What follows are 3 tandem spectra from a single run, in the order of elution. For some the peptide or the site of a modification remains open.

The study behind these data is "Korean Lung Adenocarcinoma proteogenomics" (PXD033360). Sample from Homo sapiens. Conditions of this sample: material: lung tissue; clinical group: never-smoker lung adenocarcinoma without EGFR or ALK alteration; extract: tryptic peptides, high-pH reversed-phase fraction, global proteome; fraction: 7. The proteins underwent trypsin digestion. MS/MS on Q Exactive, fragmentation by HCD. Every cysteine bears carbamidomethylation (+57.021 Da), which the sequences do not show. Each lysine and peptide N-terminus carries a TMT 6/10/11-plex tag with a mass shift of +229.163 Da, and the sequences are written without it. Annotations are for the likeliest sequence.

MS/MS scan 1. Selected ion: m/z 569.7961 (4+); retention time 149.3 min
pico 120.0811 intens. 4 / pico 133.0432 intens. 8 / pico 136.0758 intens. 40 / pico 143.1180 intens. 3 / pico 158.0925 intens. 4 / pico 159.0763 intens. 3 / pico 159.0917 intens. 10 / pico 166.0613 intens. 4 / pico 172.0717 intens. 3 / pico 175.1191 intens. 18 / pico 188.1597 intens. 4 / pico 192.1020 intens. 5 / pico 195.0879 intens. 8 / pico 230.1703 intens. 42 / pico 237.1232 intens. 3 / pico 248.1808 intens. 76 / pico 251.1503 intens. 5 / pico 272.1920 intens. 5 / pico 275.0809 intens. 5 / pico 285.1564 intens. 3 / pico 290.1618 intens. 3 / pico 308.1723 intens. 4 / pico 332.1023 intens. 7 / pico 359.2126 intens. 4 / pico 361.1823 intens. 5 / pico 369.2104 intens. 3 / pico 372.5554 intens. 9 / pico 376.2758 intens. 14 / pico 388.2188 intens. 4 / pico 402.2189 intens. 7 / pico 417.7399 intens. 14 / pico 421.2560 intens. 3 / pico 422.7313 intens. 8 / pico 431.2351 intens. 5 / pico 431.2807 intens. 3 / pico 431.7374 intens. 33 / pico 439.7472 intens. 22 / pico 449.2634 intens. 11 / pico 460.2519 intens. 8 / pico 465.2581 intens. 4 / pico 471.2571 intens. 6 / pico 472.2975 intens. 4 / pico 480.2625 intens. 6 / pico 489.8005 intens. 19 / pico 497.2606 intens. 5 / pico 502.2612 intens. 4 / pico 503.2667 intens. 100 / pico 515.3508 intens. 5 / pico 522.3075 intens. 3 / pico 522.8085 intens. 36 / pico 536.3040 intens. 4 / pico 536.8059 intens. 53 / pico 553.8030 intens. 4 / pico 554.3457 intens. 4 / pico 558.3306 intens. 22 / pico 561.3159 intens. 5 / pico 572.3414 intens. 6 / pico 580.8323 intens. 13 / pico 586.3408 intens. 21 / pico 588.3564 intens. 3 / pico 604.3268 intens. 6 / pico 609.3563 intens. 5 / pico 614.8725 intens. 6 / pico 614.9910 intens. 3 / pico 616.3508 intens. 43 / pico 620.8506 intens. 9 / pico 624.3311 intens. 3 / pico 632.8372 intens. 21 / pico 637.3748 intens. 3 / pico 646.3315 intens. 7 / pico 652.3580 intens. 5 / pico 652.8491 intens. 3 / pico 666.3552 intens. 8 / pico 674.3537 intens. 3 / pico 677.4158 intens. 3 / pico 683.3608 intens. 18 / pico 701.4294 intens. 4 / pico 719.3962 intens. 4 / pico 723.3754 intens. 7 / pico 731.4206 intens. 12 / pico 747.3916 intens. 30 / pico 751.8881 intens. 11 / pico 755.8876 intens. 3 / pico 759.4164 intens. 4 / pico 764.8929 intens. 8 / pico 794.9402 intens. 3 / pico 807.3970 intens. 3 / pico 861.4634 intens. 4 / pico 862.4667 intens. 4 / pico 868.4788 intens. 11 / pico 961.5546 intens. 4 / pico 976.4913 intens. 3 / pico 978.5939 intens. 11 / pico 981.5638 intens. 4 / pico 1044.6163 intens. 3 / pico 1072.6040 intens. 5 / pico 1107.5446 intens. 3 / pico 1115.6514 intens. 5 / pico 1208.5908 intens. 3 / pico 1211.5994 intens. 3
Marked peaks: 376.2758 is y(1) +K, 439.7472 is y(4)++ +CWR, 497.2606 is y(5)++ +D, 553.8030 is y(6)++ +L, 604.3268 is y(7)++ +T, 632.8372 is y(8)++ +G, 683.3608 is y(9)++ +T, 764.8929 is y(10)++ +Y, 503.2667 is b(3) +GTD, 616.3508 is b(4) +I, 747.3916 is b(5) +M, 515.3508 is y(2)-NH3, 701.4294 is y(3)-NH3, 861.4634 is y(4)-NH3, 431.2351 is y(4)-NH3++, 976.4913 is y(5)-NH3, 674.3537 is y(9)-H2O++, 755.8876 is y(10)-H2O++, 588.3564 is a(4), 719.3962 is a(5), 133.0432 is imm(C(cam)), 136.0758 is imm(Y), 159.0917 is imm(W), 230.1703 is intact tag, 431.7374 is y(4)-NH3++ 13C, 862.4667 is y(4)-NH3 13C
Call: GTDIMYTGTLDCWRK as its M+1 isotope - 99%
Chemical formula: C94[13C]8H161N23[15N]2O29S2
Neutral mass: 2275.155 Da (M+1 peak)

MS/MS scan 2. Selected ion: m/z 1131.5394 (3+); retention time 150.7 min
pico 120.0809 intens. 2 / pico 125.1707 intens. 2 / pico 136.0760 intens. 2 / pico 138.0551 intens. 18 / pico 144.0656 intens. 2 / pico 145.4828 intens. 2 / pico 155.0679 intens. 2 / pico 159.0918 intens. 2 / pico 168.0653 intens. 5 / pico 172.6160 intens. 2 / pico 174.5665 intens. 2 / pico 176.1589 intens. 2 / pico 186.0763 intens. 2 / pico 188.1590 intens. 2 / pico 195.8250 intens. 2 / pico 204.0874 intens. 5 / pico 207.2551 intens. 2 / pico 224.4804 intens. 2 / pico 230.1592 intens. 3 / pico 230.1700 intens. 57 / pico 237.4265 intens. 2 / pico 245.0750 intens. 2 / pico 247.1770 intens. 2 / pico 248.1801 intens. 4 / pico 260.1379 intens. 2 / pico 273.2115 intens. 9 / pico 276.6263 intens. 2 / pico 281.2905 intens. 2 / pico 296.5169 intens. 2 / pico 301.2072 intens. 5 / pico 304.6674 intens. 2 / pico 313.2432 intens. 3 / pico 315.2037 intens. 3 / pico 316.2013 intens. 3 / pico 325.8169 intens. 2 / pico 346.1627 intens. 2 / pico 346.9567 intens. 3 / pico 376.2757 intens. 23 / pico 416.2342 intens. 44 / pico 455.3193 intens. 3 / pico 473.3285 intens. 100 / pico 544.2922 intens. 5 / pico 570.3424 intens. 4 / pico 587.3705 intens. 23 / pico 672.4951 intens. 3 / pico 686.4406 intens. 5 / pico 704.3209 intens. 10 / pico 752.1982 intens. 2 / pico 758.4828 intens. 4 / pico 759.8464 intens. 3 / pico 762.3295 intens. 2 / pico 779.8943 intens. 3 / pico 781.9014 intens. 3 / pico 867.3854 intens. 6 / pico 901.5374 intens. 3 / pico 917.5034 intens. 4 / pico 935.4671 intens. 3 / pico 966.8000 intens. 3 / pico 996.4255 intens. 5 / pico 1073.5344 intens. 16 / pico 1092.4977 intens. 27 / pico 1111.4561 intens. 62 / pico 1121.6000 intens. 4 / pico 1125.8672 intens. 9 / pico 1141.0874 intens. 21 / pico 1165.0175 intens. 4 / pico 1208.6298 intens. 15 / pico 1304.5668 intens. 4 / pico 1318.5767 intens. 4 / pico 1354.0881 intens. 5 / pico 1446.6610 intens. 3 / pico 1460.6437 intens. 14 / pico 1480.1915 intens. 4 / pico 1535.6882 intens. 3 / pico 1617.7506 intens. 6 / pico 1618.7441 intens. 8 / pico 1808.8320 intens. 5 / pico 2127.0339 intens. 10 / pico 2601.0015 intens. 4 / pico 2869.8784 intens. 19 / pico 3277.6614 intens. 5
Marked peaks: 376.2757 is y(1) +K, 473.3285 is y(2) +P, 587.3705 is y(3) +N, 686.4406 is y(4) +V, 917.5034 is y(6) +CA, 1121.6000 is y(8) +GF, 1208.6298 is y(9) +S, 1141.0874 is y(18)++, 301.2072 is b(1) +A, 416.2342 is b(2) +D, 544.2922 is b(3) +Q, 704.3209 is b(4) +C, 867.3854 is b(5) +Y, 996.4255 is b(6) +E, 1111.4561 is b(7) +D, 1092.4977 is b(16)++, 455.3193 is y(2)-H2O, 570.3424 is y(3)-NH3, 1480.1915 is y(23)-NH3++, 1535.6882 is b(11)-NH3, 273.2115 is a(1), 245.0750 is int. ED, 120.0809 is imm(F), 136.0760 is imm(Y), 159.0918 is imm(W), 230.1700 is intact tag
Call: ADQCYEDVRVSQTTWDSGFCAVNPK as its M+1 isotope - 65%; else ADQCYEDVRVSQ(deam)TTWDSGFCAVNPK - 20%
The extra dalton could be deamidation or an isotope peak.
Neutral mass: 3391.596 Da (M+1 peak)

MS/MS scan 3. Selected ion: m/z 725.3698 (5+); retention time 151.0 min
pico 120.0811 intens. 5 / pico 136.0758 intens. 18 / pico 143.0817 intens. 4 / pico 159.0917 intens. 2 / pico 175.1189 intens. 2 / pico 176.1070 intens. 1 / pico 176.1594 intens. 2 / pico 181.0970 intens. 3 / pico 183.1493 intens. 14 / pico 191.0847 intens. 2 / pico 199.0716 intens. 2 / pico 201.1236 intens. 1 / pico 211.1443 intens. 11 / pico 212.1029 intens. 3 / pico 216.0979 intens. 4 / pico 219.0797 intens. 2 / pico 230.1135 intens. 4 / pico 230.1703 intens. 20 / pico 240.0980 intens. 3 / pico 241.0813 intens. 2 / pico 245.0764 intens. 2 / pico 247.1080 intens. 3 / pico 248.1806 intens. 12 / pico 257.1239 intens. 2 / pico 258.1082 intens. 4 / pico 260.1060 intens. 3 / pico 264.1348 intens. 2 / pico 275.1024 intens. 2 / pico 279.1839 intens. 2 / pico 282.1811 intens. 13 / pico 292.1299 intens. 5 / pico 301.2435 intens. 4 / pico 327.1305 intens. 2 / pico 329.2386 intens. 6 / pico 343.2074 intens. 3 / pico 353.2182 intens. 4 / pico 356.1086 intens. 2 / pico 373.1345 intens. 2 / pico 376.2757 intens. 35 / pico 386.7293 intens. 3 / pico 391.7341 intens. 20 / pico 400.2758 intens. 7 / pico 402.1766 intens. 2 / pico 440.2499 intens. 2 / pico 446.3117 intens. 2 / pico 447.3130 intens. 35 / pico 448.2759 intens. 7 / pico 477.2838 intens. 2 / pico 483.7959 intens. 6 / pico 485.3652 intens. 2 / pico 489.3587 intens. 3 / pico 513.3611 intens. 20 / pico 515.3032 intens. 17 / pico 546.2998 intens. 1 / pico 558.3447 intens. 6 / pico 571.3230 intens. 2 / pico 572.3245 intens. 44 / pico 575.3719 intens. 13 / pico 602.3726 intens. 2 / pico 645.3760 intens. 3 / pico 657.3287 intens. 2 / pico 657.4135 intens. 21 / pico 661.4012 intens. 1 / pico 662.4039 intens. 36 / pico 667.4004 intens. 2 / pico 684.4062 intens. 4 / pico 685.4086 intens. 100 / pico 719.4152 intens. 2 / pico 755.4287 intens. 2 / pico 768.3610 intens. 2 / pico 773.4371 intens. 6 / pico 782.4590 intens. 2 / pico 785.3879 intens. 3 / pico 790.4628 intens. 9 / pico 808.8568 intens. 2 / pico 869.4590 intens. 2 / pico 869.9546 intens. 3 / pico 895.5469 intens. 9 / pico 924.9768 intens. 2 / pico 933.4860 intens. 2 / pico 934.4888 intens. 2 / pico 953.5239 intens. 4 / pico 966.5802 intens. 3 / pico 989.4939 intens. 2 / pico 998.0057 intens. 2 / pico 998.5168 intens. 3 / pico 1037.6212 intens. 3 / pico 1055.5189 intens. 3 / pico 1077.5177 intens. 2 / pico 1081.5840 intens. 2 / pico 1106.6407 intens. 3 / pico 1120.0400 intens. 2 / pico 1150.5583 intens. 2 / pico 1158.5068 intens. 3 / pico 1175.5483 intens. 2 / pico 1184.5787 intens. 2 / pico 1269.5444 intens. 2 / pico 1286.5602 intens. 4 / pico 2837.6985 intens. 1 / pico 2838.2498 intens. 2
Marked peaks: 376.2757 is y(1) +K, 447.3130 is y(2) +A, 575.3719 is y(3) +Q, 662.4039 is y(4) +S, 790.4628 is y(5) +Q, 953.5239 is y(6) +Y, 1081.5840 is y(7) +Q, 869.4590 is y(13)++, 933.4860 is y(14)++ +Q, 998.0057 is y(15)++ +E, 1055.5189 is y(16)++ +D, 1120.0400 is y(17)++ +E, 329.2386 is b(1) +V, 400.2758 is b(2) +A, 515.3032 is b(3) +D, 572.3245 is b(4) +G, 685.4086 is b(5) +L, 782.4590 is b(6) +P, 895.5469 is b(7) +L, 966.5802 is b(8) +A, 1037.6212 is b(9) +A, 1150.5583 is b(20)++, 558.3447 is y(3)-NH3, 645.3760 is y(4)-NH3, 773.4371 is y(5)-NH3, 386.7293 is y(5)-H2O++, 924.9768 is y(14)-NH3++, 989.4939 is y(15)-NH3++, 667.4004 is b(5)-H2O, 1106.6407 is b(10)-H2O, 301.2435 is a(1), 657.4135 is a(5), 143.0817 is int. AA, 183.1493 is int. LP-CO, 191.0847 is int. SM-CO, 211.1443 is int. LP, 212.1029 is int. AAS-H2O, 216.0979 is int. QS, 219.0797 is int. SM, 230.1135 is int. AAS, 240.0980 is int. QE-H2O, 245.0764 is int. ED, 257.1239 is int. QQ, 258.1082 is int. QE, 260.1060 is int. MQ, 264.1348 is int. QY-CO, 282.1811 is int. PLA, 292.1299 is int. QY, 353.2182 is int. PLAA, 373.1345 is int. QED, 440.2499 is int. PLAAS, 136.0758 is imm(Y), 230.1703 is intact tag, 869.9546 is y(13)++ 13C
Call: VADGLPLAASMQEDEQSGRDLQQYQSQAK as its M+1 isotope - 99%
Chemical formula: C147[13C]8H251N41[15N]2O54S
Neutral mass: 3621.813 Da (M+1 peak)